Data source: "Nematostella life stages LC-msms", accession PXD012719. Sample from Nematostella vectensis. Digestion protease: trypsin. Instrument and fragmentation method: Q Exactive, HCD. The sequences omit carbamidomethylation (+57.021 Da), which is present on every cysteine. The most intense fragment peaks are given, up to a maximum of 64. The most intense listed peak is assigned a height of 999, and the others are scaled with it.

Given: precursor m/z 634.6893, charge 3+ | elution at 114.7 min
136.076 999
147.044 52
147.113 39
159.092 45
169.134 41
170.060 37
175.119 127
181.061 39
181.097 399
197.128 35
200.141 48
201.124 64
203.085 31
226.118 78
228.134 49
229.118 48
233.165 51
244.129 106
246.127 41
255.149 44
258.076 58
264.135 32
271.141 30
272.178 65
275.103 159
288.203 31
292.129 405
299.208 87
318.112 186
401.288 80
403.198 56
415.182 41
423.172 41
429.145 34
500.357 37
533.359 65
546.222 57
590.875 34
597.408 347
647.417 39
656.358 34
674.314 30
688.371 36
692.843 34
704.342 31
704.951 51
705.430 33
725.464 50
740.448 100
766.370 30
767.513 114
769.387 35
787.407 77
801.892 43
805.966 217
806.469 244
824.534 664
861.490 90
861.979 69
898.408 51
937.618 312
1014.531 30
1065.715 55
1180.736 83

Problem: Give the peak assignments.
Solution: 136.076: imm(Y), 169.134: int. PV-CO, 175.119: y1, 197.128: int. PV, 201.124: int. DI-CO, 203.085: int. MA, 228.134: int. IGG, 229.118: int. DI, 244.129: int. DK, 264.135: a2, 275.103: b2-NH3, 288.203: y2, 292.129: b2, 299.208: y5^2, 318.112: int. MAD, 401.288: y3, 415.182: int. ADID, 423.172: b3, 500.357: y4, 533.359: y10^2, 590.875: y11^2, 597.408: y5, 647.417: y12^2, 692.843: b13-H2O^2, 740.448: y14^2, 767.513: y7, 805.966: y15^2, 806.469: y15^2 iso1, 824.534: y8, 861.490: y16-NH3^2, 937.618: y9, 1065.715: y10, 1180.736: y11

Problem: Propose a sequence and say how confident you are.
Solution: {"YQMADIDKIGGLPVLLR": "99%"}